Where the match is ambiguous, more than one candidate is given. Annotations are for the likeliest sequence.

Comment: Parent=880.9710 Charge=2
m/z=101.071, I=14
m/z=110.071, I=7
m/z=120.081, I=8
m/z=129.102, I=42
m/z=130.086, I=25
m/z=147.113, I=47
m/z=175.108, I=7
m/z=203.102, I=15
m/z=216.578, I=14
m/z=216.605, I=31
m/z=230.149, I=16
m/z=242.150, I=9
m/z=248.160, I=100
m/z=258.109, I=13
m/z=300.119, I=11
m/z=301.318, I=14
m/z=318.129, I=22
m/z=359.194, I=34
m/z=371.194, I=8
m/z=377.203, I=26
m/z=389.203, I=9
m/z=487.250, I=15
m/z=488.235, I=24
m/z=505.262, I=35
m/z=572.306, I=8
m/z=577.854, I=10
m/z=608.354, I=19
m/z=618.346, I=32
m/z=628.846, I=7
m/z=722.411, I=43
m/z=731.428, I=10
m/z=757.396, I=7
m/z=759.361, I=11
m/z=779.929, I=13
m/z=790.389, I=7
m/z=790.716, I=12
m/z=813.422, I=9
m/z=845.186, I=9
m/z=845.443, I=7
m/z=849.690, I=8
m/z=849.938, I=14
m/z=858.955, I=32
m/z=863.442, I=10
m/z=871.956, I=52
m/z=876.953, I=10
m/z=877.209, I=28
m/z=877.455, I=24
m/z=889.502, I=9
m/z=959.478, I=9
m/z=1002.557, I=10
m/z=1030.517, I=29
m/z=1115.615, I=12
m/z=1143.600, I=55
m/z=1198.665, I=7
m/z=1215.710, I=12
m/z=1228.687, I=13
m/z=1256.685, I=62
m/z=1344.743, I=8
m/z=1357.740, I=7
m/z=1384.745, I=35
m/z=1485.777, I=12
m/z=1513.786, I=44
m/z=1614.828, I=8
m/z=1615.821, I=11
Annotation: Imm-Q 101.071, y1-H2O 129.102, y1-NH3 130.086, y1 147.113, a2 175.108, b2 203.102, y2-H2O 230.149, internal-LQ 242.150, y2 248.160, internal-QE 258.109, b3-H2O 300.119, b3 318.129, y3-H2O 359.194, internal-LQE 371.194, y3 377.203, y4-H2O 487.250, y4-NH3 488.235, y4 505.262, b11 2+ 572.306, y11 2+ 608.354, y5 618.346, b12 2+ 628.846, y13 2+ 722.411, y6 731.428, b14 2+ 757.396, b7 759.361, y14 2+ 779.929, y8 889.502, b9 959.478, b10 1030.517, b11 1143.600, y11 1215.710, a12 1228.687, b12 1256.685, y12 1344.743, b13 1384.745, b14 1513.786, b15 1614.828, b15 isotope 1615.821
ID: TTDVEGRLSALLQETK - 99%
Theoretical neutral mass: 1759.9316 Da | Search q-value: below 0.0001 | Species: Mus musculus | Residues whose order the peaks leave open: G6-R7

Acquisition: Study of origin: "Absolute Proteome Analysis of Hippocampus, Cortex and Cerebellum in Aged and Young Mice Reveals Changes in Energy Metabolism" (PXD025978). The origin of the sample is Mus musculus. Experimental condition: strain: C57BL/10J; extract: SDS lysate, MED FASP LysC and trypsin digest. Proteolytic enzyme: trypsin. Precursors were fragmented using HCD; instrument: Q Exactive HF.